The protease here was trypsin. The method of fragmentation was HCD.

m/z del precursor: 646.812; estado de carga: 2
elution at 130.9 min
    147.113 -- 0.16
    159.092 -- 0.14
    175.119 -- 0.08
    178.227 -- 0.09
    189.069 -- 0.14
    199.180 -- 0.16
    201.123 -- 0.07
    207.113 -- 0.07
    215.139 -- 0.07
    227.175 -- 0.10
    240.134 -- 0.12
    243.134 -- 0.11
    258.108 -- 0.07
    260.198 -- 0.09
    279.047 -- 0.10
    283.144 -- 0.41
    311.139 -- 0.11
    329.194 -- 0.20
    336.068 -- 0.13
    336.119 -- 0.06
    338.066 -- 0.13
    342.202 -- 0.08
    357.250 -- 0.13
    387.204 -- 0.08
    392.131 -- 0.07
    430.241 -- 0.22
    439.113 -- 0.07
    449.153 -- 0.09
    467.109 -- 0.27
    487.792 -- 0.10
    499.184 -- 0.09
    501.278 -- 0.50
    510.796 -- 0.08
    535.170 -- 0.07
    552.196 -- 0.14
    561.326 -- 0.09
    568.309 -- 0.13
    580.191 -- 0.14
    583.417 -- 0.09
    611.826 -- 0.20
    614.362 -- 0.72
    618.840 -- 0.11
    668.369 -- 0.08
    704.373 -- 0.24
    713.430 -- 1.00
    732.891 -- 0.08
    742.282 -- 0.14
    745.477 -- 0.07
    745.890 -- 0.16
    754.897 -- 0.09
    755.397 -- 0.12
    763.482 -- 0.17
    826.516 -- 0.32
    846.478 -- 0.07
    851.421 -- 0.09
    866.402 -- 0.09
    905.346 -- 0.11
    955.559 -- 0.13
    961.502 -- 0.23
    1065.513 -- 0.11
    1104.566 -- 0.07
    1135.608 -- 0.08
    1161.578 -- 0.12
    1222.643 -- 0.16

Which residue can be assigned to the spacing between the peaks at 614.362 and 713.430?
The spacing of 99.068 matches valine (V), whose residue mass is 99.068.

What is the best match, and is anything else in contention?
1) MGC[+45.9877]EIVIATPGR (prob. 99%)

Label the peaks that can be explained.
m/z 175.119: y1
m/z 189.069: b2
m/z 215.139: internal EI-CO
m/z 243.134: internal EI
m/z 279.047: internal C[+45.9877]E
m/z 329.194: y3
m/z 336.068: internal GC[+45.9877]E
m/z 338.066: b3
m/z 342.202: internal EIV
m/z 392.131: internal C[+45.9877]EI
m/z 430.241: y4
m/z 439.113: a4
m/z 449.153: internal GC[+45.9877]EI
m/z 467.109: b4
m/z 501.278: y5
m/z 552.196: a5
m/z 580.191: b5
m/z 614.362: y6
m/z 713.430: y7
m/z 826.516: y8
m/z 955.559: y9
m/z 1161.578: y11

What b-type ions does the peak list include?
b2, b3, b4 and b5.